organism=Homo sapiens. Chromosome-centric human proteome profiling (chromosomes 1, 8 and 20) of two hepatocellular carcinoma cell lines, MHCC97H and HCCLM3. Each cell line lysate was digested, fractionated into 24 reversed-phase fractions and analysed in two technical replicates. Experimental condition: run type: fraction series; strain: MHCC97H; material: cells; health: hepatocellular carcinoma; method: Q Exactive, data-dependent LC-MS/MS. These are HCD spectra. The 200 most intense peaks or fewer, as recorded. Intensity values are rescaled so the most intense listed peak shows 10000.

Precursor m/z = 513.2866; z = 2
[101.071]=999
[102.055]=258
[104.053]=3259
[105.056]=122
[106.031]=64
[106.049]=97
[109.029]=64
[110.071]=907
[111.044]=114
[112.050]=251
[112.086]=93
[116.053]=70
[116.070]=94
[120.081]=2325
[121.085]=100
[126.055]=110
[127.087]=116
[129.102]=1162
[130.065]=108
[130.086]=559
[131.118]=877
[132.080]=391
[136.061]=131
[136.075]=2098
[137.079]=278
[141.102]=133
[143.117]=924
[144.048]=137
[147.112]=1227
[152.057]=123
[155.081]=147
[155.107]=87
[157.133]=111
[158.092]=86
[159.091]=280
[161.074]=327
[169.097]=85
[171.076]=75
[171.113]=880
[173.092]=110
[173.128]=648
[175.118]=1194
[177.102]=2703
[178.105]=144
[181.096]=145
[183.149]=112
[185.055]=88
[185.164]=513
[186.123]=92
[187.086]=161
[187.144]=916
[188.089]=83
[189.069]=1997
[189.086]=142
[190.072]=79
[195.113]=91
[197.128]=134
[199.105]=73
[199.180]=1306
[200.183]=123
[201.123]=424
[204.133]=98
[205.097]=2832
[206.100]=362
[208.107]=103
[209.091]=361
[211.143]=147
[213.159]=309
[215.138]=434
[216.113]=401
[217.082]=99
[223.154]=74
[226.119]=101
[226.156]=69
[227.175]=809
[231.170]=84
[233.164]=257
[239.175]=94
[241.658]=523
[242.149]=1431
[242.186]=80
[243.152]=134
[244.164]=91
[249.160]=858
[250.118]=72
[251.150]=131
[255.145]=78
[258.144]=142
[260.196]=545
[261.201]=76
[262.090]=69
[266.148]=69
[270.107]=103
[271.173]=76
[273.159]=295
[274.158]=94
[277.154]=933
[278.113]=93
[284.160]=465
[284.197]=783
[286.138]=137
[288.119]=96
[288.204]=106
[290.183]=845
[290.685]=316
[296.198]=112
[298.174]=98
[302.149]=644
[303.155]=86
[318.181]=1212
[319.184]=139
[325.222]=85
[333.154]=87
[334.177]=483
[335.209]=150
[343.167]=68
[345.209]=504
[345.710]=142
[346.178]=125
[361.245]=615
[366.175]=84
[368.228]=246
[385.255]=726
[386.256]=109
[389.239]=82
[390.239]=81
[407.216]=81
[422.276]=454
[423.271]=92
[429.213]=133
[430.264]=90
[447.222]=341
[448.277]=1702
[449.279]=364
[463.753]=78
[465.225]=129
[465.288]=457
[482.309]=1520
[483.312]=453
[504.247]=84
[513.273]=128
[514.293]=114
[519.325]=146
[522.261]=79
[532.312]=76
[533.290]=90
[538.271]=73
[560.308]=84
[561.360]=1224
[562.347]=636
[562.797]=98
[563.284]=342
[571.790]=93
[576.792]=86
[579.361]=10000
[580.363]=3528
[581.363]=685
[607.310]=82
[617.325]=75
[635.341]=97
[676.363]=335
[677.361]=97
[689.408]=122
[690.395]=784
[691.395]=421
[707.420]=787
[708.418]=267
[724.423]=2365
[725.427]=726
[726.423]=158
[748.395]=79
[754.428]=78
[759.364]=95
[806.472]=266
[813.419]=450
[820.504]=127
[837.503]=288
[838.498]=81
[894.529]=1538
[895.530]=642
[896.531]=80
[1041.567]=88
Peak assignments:
ion	m/z
y1	147.112
y2	260.196
y3	361.245
y4	448.277
y5	561.360
y6	724.423
y7	837.503
y8	894.529
b2	189.069
b3	302.149
y1-H2O	129.102
y1-NH3	130.086
y2-H2O	242.186
y4-H2O	430.264
a2	161.074
a3	274.158
internal GIY	334.177
internal IYI	390.239
immonium M	104.053
immonium Y	136.075
immonium M 13C	105.056
immonium Y 13C	137.079
b2 13C	190.072
y2 13C	261.201
b3 13C	303.155
y4 13C	449.279
y6 13C	725.427
y8 13C	895.530
y8 13C2	896.531
Rank 1: MGIYISTLK
Probability correct: 0.99
Molecular formula: C47H80N10O13S | Monoisotopic mass: 1024.5627 Da | Mass error: -4.0 ppm | Backbone bonds with an ion: 8 of 8 | Source protein: Activator of 90 kDa heat shock protein ATPase homolog 1 (AHSA1, O95433) | Position in protein: 148-156 | Species: Homo sapiens | Measured neutral mass: 1024.559 Da | Residues the ladder does not order: none